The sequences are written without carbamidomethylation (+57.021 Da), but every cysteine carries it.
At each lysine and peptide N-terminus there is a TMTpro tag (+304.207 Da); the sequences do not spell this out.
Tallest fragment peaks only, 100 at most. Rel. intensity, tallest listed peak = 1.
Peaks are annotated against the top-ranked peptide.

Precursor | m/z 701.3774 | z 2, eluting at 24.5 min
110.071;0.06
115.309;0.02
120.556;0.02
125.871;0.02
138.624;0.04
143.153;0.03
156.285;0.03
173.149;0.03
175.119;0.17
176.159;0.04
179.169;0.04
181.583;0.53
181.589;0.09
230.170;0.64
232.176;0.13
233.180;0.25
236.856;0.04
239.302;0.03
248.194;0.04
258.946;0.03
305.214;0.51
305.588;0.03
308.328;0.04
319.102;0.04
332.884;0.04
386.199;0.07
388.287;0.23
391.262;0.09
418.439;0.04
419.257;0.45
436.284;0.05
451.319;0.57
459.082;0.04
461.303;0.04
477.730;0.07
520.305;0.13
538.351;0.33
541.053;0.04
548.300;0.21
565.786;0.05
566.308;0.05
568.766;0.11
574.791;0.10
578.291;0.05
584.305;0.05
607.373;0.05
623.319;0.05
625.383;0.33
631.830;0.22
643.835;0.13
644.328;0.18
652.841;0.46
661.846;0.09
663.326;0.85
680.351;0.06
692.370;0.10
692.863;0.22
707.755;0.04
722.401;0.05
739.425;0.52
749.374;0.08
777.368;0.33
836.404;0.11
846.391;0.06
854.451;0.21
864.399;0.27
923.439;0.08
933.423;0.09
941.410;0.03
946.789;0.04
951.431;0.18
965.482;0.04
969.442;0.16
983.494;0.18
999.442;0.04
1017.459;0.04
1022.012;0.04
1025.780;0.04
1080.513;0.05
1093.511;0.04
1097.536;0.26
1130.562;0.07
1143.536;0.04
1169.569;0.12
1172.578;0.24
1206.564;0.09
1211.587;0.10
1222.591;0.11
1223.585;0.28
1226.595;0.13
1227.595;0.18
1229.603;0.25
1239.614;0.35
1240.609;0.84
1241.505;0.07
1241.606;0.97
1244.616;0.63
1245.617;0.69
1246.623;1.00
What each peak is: 451.319 y_1, 538.351 y_2, 625.383 y_3, 739.425 y_4, 854.451 y_5, 983.494 y_6, 419.257 b_1, 548.300 b_2, 663.326 b_3, 777.368 b_4, 864.399 b_5, 951.431 b_6, 607.373 y_3-H2O, 722.401 y_4-NH3, 965.482 y_6-H2O, 846.391 b_5-H2O, 933.423 b_6-H2O, 391.262 a_1, 520.305 a_2, 749.374 a_4, 836.404 a_5, 923.439 a_6, 692.370 precursor-H2O(2+), 692.863 precursor-NH3(2+), 305.214 cleaved tag
First choice: NEDNSSK (confidence 0.99)
Modified residues: only the fixed ones
Molecular formula: C45[13C]14H98N12[15N]4O22
Theoretical neutral mass: 1400.7393 Da
Precursor mass error: +0.7 ppm
From protein: Single-strand telomeric DNA-binding protein GBP2, putative (PF3D7_1006800, Q8IJX3)
Residues: 201-207
Organism: Plasmodium falciparum
Measured neutral mass: 1400.740 Da
Stretches of unproven order: none

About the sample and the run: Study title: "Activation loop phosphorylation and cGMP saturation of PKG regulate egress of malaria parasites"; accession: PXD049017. The specimen is from Plasmodium falciparum 3D7. Experimental condition: strain: 3D7; material: schizonts; treatment: compound 2 for 2 h then washout for 15 min; extract: phosphopeptides (SMOAC TiO2 and Fe-NTA), high pH reversed-phase fraction; tmt mix: PKG-GFP control, pkg T695A and pkg T695E lines (rapamycin treated), 3 biological x 2 technical replicates; fraction: 4. Proteolytic enzyme: trypsin. The mass spectrometer used was Orbitrap Eclipse, with HCD as the fragmentation method.